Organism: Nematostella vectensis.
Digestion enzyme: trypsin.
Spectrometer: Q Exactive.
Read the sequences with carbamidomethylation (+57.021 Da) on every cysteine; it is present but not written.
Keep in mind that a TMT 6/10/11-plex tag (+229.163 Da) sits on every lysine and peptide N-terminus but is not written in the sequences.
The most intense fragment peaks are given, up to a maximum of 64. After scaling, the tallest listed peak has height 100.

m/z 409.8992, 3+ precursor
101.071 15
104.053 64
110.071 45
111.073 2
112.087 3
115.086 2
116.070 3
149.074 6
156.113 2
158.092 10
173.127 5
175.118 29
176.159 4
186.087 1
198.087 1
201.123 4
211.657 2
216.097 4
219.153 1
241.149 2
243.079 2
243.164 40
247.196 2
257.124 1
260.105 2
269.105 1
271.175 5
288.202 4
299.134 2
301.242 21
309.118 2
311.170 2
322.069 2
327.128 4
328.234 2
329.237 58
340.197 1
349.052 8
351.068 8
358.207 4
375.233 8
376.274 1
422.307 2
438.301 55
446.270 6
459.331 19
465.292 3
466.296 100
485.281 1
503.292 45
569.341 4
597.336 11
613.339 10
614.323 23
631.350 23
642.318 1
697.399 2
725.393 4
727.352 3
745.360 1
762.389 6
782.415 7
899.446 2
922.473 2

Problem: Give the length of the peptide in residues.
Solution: Residue count: 9.

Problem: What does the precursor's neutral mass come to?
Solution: The expression (m/z − 1.00728) × 3 evaluates to 1226.676 Da.

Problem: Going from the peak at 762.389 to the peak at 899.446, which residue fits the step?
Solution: The gap amounts to 137.057; the matching residue is histidine (H) at residue mass 137.059.

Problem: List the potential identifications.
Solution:
1) VHMQGASLR | secure, 99%

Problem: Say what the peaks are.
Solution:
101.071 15 Imm-Q
104.053 64 Imm-M
110.071 45 Imm-H
111.073 2 Imm-H 13C
112.087 3 Imm-R-NH3
115.086 2 ?
116.070 3 ?
149.074 6 ?
156.113 2 ?
158.092 10 y1-NH3
173.127 5 internal SL-CO
175.118 29 y1
176.159 4 ?
186.087 1 internal QG
198.087 1 internal GAS-H2O
201.123 4 internal SL
211.657 2 ?
216.097 4 internal GAS
219.153 1 ?
241.149 2 ?
243.079 2 ?
243.164 40 ?
247.196 2 ?
257.124 1 internal QGA
260.105 2 internal MQ
269.105 1 internal HM
271.175 5 y2-NH3
288.202 4 y2
299.134 2 ?
301.242 21 a1
309.118 2 ?
311.170 2 ?
322.069 2 ?
327.128 4 ?
328.234 2 ?
329.237 58 b1
340.197 1 ?
349.052 8 ?
351.068 8 ?
358.207 4 y3-NH3
375.233 8 y3
376.274 1 ?
422.307 2 ?
438.301 55 a2
446.270 6 y4
459.331 19 ?
465.292 3 ?
466.296 100 b2
485.281 1 y5-H2O
503.292 45 y5
569.341 4 a3
597.336 11 b3
613.339 10 y6-H2O
614.323 23 y6-NH3
631.350 23 y6
642.318 1 ?
697.399 2 a4
725.393 4 b4
727.352 3 ?
745.360 1 y7-NH3
762.389 6 y7
782.415 7 b5
899.446 2 y8
922.473 2 b7-H2O

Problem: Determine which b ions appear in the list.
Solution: b1, b2, b3, b4 and b5.

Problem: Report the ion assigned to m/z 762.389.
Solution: The peak at m/z 762.389 is assigned to y7, which represents the last 7 residues (MQGASLR), charge 1+.

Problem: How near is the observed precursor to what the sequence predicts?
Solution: The expected m/z is 409.8992, making the error +0.1 ppm.

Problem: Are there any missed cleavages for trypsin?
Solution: None were missed.